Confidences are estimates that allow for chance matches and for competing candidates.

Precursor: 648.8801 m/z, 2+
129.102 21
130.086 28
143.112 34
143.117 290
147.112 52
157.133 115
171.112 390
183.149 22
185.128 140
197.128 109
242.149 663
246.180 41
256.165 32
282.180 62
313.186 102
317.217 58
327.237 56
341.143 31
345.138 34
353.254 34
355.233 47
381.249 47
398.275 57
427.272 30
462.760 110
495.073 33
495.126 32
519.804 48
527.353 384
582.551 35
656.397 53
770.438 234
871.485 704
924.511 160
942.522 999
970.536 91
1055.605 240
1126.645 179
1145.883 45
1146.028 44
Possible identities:
- GIALATNEPIAVK, 0.99
Precursor mass error: +0.6 ppm
Explained intensity: 88%
Bonds covered: 10 of 12
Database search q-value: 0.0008
Source protein: Kinase, CK1 Casein kinase (SS50377_18472, V6LN74)
Precursor neutral mass: 1295.746 Da
Residues the ladder does not order: G1-I2, P9-I10
Peak identities: 129.102: y1-H2O; 130.086: y1-NH3; 143.117: a2; 147.112: y1; 157.133: int. IA-CO; 171.112: b2; 185.128: int. IA; 242.149: b3; 246.180: y2; 256.165: int. ALA; 282.180: int. PIA; 317.217: y3; 327.237: a4; 341.143: int. NEP; 345.138: int. TNE; 355.233: b4; 381.249: int. PIAV; 462.760: y9-H2O²⁺; 527.353: y5; 656.397: y6; 770.438: y7; 871.485: y8; 924.511: y9-H2O; 942.522: y9; 1055.605: y10; 1126.645: y11

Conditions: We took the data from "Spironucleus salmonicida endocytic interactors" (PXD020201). Derived from Spironucleus salmonicida. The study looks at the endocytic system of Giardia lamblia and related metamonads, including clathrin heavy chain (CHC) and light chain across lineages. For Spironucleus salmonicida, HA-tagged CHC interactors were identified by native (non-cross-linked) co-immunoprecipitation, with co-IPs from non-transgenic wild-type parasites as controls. Sample conditions: extract: native anti-HA co-immunoprecipitation eluate. Proteolysis: trypsin. Recorded on Orbitrap Fusion Lumos.